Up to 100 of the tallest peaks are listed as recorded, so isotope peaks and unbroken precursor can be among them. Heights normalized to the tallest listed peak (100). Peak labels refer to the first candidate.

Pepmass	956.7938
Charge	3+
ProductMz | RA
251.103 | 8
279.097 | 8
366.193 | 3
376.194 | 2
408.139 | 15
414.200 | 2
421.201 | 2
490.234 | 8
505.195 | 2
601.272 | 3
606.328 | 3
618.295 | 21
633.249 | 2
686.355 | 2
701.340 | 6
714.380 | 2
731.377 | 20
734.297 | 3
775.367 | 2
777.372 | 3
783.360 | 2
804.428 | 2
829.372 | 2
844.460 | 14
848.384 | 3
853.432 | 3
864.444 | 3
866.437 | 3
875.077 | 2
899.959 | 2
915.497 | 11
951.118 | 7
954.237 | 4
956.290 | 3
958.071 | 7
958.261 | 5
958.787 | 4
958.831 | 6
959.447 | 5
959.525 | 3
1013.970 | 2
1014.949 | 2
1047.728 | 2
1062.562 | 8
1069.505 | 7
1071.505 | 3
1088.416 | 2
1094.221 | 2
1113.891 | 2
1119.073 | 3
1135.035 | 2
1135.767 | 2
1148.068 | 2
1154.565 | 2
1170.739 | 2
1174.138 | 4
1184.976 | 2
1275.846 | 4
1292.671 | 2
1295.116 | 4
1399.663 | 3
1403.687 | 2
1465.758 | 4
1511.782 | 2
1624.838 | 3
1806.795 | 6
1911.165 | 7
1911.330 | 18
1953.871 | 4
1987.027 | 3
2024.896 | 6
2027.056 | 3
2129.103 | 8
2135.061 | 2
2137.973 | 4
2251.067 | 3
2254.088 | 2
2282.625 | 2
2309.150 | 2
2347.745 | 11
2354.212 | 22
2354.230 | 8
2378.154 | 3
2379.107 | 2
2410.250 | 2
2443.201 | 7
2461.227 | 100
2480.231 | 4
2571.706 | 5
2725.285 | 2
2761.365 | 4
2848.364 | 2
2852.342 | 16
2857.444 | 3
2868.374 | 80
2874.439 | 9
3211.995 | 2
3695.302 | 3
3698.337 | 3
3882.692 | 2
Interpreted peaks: [(376.194, "y3 +SNR"), (490.234, "y4 +N"), (618.295, "y5 +Q"), (731.377, "y6 +L"), (366.193, "y6^2"), (844.460, "y7 +L"), (915.497, "y8 +A"), (1062.562, "y9 +F"), (2135.061, "y17"), (2461.227, "y20 +PQT"), (279.097, "b2 +DY"), (408.139, "b3 +E"), (505.195, "b4 +P"), (633.249, "b5 +Q"), (734.297, "b6 +T"), (1806.795, "b14"), (1953.871, "b15 +F"), (2024.896, "b16 +A"), (2137.973, "b17 +L"), (1069.505, "b17^2"), (2251.067, "b18 +L"), (2379.107, "b19 +Q"), (601.272, "y5-NH3"), (2443.201, "y20-H2O"), (829.372, "b7-H2O"), (251.103, "a2"), (951.118, "prec-NH3^3")]
Suggested sequence: DYEPQTIC(+57.02)EH(+15.99)LQYLFALLQNSNR (confidence 0.60)
Measured neutral mass: 2867.360 Da

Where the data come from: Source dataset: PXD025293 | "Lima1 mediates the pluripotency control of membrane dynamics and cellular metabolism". The sample was sourced from Mus musculus. Sample conditions: treatment: proximity-dependent biotinylation of Lima1 interactors; extract: anti-biotin antibody enrichment of biotinylated peptides. The peptides result from digestion with trypsin. Instrument of acquisition: timsTOF Pro. Charge deconvolution was applied to those fragments whose charge was readable.